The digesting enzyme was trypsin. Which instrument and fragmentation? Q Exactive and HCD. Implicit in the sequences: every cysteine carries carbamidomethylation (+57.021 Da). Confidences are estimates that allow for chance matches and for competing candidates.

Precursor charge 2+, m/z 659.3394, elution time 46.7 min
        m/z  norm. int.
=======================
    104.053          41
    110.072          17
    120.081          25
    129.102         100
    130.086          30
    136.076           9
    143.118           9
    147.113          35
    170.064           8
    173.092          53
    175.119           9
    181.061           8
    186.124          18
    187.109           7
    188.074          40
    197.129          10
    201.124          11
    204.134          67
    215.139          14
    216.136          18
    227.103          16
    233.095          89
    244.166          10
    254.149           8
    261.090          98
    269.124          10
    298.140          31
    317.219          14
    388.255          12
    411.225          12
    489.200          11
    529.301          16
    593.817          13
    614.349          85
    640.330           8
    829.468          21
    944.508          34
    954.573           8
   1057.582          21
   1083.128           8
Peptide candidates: {"MELDSKPEALGK": "firm, 99%"}
Modifications: none; Mass error: -0.3 ppm; Explained intensity: 75%; Cleavages seen: 9 of 11; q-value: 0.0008; Measured neutral mass: 1316.664 Da
Annotated peaks:
y1-H2O: 129.102
b2: 261.090
a2: 233.095
y6: 614.349
y2: 204.134
immonium M: 104.053
y1: 147.113
y9: 944.508
internal PEA: 298.140
y1-NH3: 130.086
y8: 829.468
y10: 1057.582
y2-H2O: 186.124
internal SK: 216.136
y10^2: 529.301
internal PE: 227.103
y3: 317.219
y11^2: 593.817
internal PEAL: 411.225
y4: 388.255
b4: 489.200
y2-NH3: 187.109